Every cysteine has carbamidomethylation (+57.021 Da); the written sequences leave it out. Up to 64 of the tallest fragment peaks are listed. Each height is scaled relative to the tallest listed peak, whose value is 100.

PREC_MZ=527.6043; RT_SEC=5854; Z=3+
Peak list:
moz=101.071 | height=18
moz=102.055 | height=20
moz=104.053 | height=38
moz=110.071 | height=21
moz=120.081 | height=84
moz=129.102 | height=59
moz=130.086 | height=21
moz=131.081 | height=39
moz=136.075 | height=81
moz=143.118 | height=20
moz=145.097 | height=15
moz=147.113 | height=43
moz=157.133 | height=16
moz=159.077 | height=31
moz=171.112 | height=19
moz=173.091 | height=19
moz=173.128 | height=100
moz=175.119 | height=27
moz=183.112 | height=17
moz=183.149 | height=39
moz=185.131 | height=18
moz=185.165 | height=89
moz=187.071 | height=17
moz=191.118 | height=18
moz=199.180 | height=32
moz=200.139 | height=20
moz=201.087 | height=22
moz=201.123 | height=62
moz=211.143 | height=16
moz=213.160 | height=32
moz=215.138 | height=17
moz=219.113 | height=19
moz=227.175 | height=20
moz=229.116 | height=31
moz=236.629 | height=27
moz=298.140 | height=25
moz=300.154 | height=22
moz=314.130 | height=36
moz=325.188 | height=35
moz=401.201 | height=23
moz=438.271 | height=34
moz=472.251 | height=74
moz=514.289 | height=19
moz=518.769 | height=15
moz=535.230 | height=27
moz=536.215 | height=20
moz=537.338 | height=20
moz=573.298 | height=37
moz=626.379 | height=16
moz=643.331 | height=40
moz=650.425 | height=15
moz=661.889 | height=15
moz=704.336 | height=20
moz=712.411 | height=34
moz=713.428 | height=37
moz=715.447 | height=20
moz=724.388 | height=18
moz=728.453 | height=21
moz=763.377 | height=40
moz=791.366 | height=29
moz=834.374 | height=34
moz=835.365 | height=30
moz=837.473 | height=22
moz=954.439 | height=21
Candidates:
1. SIEAIIYSMTPAER 0.99
PTMs: none
Calculated mass: 1579.7916 Da
Error: -0.3 ppm
Share of listed intensity explained: 32%
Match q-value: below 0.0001
Observed mass: 1579.791 Da
Residues whose order the peaks leave open: S1-I2, E3-A4, P11-E13
Fragment matches: 175.119 is y1, 472.251 is y4, 236.629 is y4 2+, 573.298 is y5, 704.336 is y6, 791.366 is y7, 954.439 is y8, 201.123 is b2, 401.201 is b4, 514.289 is b5, 183.112 is b2-H2O, 173.128 is a2, 298.140 is internal PAE, 102.055 is E immonium, 104.053 is M immonium, 136.075 is Y immonium

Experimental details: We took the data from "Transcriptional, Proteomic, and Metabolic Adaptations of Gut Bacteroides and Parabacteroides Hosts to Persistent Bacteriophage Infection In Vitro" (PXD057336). The sample was digested using trypsin. The spectra come from Orbitrap Exploris 480, and fragmentation was by HCD.